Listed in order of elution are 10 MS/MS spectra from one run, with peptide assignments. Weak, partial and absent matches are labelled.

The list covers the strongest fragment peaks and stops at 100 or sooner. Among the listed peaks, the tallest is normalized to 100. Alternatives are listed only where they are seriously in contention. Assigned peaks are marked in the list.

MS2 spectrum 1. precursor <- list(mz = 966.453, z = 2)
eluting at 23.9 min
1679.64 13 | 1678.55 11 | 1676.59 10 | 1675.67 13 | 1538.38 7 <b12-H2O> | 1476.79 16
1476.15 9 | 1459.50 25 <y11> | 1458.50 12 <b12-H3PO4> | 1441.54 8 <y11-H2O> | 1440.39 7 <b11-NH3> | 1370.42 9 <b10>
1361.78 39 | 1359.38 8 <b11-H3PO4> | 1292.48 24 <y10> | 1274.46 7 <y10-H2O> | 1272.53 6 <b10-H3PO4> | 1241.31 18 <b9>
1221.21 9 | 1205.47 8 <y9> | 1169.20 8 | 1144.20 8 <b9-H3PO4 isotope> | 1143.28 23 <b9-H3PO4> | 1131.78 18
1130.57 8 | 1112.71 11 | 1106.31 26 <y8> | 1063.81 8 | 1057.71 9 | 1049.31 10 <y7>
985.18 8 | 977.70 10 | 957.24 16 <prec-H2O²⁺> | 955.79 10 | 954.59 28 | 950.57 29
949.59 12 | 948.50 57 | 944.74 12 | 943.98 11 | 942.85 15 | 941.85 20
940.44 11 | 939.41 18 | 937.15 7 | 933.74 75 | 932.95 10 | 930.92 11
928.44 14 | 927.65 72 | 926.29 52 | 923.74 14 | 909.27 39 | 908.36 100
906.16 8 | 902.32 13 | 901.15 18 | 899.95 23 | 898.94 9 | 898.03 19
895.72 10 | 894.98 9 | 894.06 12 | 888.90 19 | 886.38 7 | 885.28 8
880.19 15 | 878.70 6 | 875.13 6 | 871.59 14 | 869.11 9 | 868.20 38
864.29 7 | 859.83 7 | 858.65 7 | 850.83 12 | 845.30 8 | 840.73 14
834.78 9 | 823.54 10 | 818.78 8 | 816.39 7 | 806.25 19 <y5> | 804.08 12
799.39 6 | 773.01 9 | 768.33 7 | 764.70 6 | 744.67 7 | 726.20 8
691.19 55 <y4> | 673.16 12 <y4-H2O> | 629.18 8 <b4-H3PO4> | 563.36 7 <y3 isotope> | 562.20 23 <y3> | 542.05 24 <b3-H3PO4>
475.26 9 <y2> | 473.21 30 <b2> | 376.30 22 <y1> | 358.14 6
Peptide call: (tmt)-QDS(ph)SVGNEDESVK(tmt) (prob. 50%); or (tmt)-QDSS(ph)VGNEDESVK(tmt) (prob. 50%)
The peaks do not settle the modification site.

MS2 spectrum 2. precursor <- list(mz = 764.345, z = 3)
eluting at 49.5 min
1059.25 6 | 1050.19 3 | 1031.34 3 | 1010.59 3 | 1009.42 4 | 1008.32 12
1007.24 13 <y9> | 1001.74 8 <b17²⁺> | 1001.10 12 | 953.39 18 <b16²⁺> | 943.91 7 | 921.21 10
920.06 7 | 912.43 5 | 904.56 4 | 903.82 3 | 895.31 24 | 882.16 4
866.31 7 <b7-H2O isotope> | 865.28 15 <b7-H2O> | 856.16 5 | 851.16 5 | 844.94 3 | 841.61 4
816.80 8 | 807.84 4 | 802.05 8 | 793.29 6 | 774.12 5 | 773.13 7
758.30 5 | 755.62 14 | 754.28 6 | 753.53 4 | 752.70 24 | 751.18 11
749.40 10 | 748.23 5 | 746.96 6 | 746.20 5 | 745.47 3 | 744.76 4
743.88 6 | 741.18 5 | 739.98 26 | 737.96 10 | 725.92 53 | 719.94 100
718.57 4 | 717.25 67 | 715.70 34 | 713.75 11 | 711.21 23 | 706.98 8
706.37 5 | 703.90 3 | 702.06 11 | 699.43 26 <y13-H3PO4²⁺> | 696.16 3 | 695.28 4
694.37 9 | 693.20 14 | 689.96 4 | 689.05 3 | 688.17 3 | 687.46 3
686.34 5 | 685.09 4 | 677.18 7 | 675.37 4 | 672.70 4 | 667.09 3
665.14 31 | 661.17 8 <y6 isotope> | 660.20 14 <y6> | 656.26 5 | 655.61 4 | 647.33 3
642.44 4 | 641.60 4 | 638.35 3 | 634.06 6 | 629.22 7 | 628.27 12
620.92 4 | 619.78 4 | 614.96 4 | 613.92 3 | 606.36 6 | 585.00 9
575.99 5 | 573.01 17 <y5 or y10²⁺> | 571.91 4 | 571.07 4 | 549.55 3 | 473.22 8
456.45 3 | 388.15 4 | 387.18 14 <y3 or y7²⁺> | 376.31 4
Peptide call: (tmt)-ASYSGTSPS(ph)HSFISGEPDR (prob. 45%); or (tmt)-ASYSGTS(ph)PSHSFISGEPDR (prob. 35%); or (tmt)-ASYSGTSPSHS(ph)FISGEPDR (prob. 15%)
The peaks do not settle the modification site.

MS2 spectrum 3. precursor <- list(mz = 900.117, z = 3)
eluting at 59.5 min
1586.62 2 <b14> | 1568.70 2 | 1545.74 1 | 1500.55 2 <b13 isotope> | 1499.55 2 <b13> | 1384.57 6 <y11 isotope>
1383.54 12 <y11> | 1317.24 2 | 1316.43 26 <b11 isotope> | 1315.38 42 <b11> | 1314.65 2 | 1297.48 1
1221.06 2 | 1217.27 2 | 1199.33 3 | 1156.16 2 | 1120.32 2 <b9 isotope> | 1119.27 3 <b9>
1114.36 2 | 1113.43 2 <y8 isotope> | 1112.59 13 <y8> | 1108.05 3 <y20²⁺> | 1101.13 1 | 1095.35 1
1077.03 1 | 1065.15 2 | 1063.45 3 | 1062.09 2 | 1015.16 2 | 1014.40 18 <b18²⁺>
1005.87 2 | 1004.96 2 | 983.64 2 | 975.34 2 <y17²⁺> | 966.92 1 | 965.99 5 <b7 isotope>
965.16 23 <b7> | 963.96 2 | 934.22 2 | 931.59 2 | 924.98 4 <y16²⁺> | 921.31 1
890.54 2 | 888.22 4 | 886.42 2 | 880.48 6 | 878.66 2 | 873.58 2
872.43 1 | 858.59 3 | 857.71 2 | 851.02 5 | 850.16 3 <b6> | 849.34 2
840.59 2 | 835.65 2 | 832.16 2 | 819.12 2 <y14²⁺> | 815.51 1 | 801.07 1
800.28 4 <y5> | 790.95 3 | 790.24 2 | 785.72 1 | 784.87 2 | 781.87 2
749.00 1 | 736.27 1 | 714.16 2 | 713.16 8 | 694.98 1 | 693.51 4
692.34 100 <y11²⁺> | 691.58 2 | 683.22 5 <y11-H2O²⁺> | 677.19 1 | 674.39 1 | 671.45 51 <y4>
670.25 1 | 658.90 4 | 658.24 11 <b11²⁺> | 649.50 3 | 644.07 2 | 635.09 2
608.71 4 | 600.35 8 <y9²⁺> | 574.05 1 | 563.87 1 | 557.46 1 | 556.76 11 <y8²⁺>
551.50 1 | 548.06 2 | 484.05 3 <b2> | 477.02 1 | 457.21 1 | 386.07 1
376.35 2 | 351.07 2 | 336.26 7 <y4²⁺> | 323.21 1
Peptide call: (tmt)-SS(ph)PPATDPGPVPSSPSQEPPTK(tmt) (prob. 90%); or (tmt)-S(ph)SPPATDPGPVPSSPSQEPPTK(tmt) (prob. 5%)
The peaks do not settle the modification site.

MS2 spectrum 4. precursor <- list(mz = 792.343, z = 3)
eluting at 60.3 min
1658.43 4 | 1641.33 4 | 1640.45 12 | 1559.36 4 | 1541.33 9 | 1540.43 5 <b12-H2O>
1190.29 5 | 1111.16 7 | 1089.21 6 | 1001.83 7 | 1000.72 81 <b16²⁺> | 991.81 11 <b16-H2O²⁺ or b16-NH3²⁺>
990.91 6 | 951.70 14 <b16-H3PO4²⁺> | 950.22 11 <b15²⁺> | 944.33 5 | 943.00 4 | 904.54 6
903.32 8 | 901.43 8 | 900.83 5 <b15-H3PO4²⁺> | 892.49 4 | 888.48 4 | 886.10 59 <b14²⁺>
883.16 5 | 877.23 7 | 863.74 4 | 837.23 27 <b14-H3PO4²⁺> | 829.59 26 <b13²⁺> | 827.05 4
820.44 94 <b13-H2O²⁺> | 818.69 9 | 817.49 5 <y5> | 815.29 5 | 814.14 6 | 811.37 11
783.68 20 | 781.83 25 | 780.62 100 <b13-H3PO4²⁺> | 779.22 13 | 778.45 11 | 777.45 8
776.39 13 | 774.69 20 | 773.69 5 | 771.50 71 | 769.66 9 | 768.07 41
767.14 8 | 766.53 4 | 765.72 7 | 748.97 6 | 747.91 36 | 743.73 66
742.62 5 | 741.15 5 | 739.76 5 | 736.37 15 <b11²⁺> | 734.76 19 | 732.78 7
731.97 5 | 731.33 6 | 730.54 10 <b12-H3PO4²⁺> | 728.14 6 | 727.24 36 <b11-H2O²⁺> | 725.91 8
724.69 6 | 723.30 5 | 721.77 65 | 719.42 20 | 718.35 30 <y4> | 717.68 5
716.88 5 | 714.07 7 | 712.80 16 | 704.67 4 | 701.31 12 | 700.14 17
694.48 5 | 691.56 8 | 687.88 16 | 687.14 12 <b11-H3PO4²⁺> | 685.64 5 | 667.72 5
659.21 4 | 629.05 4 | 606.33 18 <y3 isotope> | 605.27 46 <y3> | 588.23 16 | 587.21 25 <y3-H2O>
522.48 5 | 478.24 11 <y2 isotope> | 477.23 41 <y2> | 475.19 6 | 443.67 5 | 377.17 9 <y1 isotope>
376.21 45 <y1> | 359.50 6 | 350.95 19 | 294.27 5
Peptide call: (tmt)-DSGTMGS(ph)DS(ph)DESVIQTK(tmt) (prob. 45%); or (tmt)-DS(ph)GT(ph)MGSDSDESVIQTK(tmt) (prob. 30%); or (tmt)-DS(ph)GTMGS(ph)DSDESVIQTK(tmt) (prob. 5%); or (tmt)-DS(ph)GTMGSDS(ph)DESVIQTK(tmt) (prob. 5%)
The peaks do not settle the modification site.

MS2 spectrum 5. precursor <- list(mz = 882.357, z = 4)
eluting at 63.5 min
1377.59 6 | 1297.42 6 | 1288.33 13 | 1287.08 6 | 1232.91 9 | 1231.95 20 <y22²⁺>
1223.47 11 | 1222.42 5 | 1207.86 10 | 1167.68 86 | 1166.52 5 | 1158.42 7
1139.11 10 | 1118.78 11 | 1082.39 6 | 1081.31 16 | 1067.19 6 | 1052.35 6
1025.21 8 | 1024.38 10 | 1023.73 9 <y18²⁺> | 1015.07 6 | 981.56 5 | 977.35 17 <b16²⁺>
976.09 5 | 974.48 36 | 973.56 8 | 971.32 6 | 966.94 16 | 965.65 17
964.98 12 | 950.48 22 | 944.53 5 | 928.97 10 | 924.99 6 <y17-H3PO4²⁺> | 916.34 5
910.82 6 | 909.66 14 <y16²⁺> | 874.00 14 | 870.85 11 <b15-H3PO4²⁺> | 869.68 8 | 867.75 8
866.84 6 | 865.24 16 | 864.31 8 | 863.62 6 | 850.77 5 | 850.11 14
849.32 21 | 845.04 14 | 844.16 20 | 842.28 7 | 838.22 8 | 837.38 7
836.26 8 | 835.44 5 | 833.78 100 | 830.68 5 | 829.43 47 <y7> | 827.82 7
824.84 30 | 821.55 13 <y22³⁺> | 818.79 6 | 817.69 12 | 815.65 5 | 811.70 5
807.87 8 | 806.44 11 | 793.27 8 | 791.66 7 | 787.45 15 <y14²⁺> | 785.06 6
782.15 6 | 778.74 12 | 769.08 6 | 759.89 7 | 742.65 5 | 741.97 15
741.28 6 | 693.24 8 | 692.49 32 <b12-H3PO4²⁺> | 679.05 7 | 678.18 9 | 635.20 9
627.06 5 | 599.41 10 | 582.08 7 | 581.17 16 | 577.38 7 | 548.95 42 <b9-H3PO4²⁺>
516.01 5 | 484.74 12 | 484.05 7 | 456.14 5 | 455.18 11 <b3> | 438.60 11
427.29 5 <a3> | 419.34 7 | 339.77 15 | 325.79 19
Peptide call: (tmt)-GPAGS(ph)PC(cam)EEGDDVEEDGTSDLRDEAS(ph)SVTR (prob. 45%); or (tmt)-GPAGS(ph)PC(cam)EEGDDVEEDGTSDLRDEASS(ph)VTR (prob. 25%); or (tmt)-GPAGS(ph)PC(cam)EEGDDVEEDGTS(ph)DLRDEASSVTR (prob. 10%); or (tmt)-GPAGS(ph)PC(cam)EEGDDVEEDGTSDLRDEASSVT(ph)R (prob. 5%)
The peaks do not settle the modification site.

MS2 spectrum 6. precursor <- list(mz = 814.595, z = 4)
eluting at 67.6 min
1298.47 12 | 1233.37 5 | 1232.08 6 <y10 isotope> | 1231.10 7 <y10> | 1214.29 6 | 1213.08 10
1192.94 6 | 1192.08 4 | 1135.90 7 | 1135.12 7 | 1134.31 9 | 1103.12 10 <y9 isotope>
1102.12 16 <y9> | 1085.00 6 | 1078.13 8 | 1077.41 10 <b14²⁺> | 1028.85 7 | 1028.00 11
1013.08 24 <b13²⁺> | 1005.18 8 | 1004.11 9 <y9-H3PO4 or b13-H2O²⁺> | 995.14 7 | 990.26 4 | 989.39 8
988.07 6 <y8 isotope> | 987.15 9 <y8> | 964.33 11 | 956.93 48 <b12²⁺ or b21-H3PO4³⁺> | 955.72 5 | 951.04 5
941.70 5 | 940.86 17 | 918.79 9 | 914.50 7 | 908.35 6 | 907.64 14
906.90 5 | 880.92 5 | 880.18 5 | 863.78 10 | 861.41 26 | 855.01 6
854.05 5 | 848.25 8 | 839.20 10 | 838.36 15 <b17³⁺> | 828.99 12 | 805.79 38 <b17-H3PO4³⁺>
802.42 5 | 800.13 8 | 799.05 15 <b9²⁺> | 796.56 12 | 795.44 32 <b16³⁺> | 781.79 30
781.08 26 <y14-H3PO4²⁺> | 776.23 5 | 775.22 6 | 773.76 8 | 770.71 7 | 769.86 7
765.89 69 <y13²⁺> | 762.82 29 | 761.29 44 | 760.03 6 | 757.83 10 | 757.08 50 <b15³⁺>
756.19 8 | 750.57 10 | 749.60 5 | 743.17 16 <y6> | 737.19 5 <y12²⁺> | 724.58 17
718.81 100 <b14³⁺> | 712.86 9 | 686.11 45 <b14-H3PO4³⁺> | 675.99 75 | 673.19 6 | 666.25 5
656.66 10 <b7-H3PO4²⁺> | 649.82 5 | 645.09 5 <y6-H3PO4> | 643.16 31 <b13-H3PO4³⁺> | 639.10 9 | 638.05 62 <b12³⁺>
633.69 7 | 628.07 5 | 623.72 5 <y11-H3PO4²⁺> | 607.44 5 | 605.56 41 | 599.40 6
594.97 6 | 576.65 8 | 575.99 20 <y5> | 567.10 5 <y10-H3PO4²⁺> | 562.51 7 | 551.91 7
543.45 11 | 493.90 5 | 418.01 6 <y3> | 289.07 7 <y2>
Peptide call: (tmt)-WAHDK(tmt)FS(ph)GEEGEIEDDES(ph)GTENR (prob. 75%); or (tmt)-WAHDK(tmt)FS(ph)GEEGEIEDDESGT(ph)ENR (prob. 25%)
The peaks do not settle the modification site.

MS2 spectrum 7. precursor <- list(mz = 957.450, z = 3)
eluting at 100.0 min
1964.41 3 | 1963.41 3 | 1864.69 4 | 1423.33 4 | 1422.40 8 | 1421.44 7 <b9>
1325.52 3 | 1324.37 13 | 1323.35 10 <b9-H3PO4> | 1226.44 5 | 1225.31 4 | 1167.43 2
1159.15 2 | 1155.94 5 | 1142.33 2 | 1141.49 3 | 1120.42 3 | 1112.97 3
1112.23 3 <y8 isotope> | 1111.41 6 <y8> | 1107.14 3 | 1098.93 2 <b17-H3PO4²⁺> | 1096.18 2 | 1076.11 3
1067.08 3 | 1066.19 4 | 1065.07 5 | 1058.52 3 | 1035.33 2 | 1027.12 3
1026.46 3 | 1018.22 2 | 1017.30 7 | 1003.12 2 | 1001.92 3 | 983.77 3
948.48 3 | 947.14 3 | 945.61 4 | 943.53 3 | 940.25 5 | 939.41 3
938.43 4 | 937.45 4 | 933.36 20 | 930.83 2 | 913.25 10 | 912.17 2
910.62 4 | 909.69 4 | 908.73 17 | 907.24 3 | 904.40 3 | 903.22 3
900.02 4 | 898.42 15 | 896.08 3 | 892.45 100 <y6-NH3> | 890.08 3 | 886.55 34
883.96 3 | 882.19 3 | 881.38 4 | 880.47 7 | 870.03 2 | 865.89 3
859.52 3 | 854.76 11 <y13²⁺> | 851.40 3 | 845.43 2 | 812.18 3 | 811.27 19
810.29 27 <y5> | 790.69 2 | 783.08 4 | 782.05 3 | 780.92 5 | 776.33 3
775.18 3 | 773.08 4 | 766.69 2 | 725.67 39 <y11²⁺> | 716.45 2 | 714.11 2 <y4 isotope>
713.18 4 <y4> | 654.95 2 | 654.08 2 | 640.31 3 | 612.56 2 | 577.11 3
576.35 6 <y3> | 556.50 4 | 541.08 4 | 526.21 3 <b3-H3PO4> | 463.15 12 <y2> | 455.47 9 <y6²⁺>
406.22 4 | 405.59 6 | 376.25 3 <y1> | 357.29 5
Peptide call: (tmt)-LNS(ph)QES(ph)DEEPQISDVPHISK(tmt) (prob. 99%)

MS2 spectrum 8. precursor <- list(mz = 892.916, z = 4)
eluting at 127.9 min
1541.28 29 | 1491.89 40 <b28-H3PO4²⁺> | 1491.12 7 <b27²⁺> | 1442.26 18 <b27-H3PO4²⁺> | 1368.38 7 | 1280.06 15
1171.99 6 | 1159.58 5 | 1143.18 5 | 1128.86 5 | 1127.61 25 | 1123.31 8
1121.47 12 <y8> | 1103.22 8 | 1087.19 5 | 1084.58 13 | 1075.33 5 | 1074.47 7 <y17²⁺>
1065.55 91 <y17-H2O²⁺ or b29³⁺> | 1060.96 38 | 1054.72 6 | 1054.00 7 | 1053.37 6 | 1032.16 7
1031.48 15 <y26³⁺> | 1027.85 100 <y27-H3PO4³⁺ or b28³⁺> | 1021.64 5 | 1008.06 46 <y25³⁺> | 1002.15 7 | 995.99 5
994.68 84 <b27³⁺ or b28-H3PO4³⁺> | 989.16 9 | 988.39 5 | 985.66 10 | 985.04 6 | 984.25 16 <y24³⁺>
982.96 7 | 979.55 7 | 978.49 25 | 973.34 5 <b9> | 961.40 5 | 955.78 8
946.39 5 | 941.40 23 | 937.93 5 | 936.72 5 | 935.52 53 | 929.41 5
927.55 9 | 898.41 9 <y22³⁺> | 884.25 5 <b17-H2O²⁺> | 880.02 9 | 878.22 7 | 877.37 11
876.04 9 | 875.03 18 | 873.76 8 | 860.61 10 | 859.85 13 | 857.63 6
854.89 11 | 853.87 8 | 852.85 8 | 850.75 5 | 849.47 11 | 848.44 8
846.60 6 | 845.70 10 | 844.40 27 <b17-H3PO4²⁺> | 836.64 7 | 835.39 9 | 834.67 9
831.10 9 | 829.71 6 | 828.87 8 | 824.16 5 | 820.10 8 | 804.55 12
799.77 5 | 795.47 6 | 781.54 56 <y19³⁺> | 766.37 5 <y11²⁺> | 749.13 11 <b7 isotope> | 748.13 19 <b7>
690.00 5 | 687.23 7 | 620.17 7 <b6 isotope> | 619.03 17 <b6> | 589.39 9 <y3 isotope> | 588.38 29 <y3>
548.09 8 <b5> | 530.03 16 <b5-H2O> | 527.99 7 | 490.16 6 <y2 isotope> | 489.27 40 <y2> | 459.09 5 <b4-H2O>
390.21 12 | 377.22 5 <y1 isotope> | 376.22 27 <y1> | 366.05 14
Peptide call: (ac)-M(ox)EASAAEQPSS(ph)PPPPLGDHC(cam)IHDGDFVVLK(tmt) (prob. 80%); or (ac)-M(ox)EASAAEQPS(ph)SPPPPLGDHC(cam)IHDGDFVVLK(tmt) (prob. 15%)
The peaks do not settle the modification site.

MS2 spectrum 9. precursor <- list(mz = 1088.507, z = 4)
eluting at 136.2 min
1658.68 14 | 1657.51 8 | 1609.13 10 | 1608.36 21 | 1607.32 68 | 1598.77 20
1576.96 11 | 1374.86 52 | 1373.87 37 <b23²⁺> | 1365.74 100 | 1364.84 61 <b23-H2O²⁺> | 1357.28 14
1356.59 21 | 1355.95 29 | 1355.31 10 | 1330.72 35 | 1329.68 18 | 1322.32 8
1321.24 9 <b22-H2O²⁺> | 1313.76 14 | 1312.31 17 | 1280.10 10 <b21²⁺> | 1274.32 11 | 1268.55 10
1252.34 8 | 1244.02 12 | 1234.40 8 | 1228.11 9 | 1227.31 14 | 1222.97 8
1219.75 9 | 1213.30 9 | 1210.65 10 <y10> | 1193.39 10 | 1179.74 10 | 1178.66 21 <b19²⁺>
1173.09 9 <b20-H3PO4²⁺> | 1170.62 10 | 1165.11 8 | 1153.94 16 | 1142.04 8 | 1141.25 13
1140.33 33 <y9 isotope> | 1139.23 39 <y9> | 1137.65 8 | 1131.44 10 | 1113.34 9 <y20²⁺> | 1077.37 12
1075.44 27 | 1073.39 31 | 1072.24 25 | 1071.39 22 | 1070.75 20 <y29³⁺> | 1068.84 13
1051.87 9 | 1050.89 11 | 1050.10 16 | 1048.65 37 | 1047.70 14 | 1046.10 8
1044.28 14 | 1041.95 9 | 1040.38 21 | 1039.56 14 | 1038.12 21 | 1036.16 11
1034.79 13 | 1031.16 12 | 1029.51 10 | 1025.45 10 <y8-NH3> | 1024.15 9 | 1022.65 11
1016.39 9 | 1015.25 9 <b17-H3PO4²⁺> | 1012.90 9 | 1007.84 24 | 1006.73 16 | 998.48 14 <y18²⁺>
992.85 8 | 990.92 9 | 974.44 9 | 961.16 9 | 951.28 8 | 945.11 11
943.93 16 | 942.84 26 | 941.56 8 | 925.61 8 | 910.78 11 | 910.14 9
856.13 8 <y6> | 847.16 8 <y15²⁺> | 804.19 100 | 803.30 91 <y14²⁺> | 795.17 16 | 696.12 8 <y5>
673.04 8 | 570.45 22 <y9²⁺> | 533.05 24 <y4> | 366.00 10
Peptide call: (tmt)-SPS(ph)PTLSYYSSGLHNIITQSDTSPPNSAPVSC(cam)YPC(cam)TR (prob. 35%); or (tmt)-SPSPTLSY(ph)YSSGLHNIITQSDTSPPNSAPVSC(cam)YPC(cam)TR (prob. 15%); or (tmt)-SPSPTLSYY(ph)SSGLHNIITQSDTSPPNSAPVSC(cam)YPC(cam)TR (prob. 15%); or (tmt)-SPSPTLS(ph)YYSSGLHNIITQSDTSPPNSAPVSC(cam)YPC(cam)TR (prob. 5%)
The peaks do not settle the modification site.

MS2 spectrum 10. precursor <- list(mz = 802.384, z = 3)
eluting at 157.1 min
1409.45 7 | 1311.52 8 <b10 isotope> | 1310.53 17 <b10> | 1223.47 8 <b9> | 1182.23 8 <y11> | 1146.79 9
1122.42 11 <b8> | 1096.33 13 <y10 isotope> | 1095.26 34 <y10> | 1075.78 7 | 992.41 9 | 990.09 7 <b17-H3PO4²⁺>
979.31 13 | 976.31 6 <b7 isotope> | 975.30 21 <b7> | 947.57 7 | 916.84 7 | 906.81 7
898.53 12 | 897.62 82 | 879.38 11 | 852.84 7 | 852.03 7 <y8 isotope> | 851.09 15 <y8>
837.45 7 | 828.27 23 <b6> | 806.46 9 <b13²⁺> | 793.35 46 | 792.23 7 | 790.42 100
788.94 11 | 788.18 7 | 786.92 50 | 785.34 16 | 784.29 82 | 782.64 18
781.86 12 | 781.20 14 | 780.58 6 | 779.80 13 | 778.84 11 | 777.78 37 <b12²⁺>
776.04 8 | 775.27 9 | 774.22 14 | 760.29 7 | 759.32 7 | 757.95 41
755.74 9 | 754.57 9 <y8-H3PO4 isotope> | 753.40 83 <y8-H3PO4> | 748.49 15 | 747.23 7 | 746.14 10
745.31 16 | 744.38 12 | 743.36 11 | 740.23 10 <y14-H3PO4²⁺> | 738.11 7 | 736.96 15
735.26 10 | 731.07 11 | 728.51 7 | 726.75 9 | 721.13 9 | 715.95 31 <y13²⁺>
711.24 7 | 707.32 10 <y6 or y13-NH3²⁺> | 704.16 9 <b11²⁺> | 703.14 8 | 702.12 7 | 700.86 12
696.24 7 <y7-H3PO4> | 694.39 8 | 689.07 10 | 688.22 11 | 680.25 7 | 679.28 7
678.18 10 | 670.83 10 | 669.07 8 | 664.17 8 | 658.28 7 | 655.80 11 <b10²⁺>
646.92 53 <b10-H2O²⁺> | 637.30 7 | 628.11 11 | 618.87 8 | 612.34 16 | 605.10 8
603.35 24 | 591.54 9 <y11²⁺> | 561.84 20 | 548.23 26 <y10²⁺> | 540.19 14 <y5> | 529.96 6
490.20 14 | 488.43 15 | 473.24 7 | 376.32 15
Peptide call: (tmt)-TEPGTLFFTSPFGSS(ph)PNGPR (prob. 90%)

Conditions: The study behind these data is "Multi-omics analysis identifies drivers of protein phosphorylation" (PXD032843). Organism(s): Mus musculus. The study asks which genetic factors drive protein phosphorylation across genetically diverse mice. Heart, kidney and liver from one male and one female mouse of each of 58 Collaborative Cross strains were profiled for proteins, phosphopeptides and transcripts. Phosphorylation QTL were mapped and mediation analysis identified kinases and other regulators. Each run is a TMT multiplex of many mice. Sample details: strain: Collaborative Cross strains (mixed in multiplex); material: liver; treatment: fasted 6 hours; extract: Fe-NTA phosphopeptide enrichment; multiplexed samples: male and female mice of 58 Collaborative Cross strains plus pooled reference. Protease: trypsin. Fragmentation type: CID. Fragment m/z values are accurate only to about 0.5.